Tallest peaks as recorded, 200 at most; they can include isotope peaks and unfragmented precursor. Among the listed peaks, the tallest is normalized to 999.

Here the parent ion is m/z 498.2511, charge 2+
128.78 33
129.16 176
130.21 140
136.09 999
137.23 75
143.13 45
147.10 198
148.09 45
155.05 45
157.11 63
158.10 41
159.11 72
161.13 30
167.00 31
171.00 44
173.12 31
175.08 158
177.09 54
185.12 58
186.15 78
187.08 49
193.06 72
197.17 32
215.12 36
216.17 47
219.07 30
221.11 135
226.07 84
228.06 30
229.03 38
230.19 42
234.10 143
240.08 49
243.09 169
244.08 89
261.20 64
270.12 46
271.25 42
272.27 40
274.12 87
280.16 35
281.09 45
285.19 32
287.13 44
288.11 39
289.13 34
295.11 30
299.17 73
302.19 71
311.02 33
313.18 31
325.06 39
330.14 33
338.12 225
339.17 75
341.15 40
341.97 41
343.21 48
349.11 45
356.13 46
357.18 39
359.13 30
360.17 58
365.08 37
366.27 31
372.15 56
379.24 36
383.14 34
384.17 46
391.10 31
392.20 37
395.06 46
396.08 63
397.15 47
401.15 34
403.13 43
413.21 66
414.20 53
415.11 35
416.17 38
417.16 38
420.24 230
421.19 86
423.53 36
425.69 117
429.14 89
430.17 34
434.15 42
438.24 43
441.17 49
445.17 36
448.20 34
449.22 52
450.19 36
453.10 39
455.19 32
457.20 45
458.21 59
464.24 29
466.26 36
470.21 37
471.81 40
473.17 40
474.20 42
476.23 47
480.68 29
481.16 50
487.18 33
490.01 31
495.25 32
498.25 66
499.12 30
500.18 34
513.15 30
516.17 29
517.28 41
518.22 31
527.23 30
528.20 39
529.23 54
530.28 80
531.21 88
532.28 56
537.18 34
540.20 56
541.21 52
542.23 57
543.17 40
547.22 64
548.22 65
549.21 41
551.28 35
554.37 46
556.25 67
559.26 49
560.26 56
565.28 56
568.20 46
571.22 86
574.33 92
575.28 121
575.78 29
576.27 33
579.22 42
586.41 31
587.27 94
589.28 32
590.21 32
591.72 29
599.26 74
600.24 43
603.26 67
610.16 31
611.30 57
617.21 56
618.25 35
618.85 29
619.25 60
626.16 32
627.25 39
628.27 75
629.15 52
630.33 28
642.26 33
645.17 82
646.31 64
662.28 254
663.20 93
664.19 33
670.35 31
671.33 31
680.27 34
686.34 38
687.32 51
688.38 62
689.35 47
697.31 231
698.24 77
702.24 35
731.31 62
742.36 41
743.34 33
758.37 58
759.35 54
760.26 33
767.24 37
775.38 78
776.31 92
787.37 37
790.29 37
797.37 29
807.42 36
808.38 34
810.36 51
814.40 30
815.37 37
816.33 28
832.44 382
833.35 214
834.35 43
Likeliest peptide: YGINQWSK
Match confidence: 0.99
Elemental formula: C46H66N12O13; Theoretical neutral mass: 994.4872 Da; Error: +0.4 ppm; Explained intensity: 17%; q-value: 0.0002; Neutral mass: 994.488 Da
Explained peaks:
y1-H2O 129.16
y1 147.10
Imm-W 159.11
b2 221.11
y2 234.10
y3 420.24
y3+i 421.19
b4 448.20
y4-NH3 531.21
y5 662.28
y5+i 663.20
y6 775.38
y7 832.44
y7+i 833.35

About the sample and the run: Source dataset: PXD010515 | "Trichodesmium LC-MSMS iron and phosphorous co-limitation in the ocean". The sample was prepared from Trichodesmium erythraeum IMS101. Sample details: strain: IMS101. The protein sample was treated with trypsin for digestion. These spectra were measured on Orbitrap Fusion. The fragment scans are low resolution (about ±0.5 m/z).